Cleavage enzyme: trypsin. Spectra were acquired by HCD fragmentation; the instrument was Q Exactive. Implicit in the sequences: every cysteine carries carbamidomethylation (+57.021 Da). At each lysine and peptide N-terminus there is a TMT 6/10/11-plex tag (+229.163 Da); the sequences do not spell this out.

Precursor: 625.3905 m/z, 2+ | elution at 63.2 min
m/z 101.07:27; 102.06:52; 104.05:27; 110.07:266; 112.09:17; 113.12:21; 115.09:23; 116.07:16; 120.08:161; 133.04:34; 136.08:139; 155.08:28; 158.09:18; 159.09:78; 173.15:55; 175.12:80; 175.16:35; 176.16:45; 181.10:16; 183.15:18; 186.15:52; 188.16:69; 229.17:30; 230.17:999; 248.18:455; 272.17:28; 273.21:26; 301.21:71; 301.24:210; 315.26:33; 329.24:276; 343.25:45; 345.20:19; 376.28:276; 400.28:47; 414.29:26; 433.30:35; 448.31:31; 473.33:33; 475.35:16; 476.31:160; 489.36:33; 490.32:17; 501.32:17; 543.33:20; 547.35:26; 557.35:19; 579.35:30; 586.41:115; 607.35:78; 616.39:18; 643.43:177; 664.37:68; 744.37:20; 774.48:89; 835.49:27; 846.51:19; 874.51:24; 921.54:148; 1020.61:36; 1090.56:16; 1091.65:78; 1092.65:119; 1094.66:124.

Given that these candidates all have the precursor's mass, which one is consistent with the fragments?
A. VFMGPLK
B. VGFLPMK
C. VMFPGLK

Pick A, VFMGPLK.

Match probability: 99%
Labelled peaks: 376.28 y1, 489.36 y2, 586.41 y3, 643.43 y4, 774.48 y5, 921.54 y6, 329.24 b1, 476.31 b2, 607.35 b3, 664.37 b4, 874.51 b6, 301.24 a1, 448.31 a2, 579.35 a3, 846.51 a6, 616.39 prec-H2O²⁺, 104.05 Imm-M, 120.08 Imm-F, 230.17 whole tag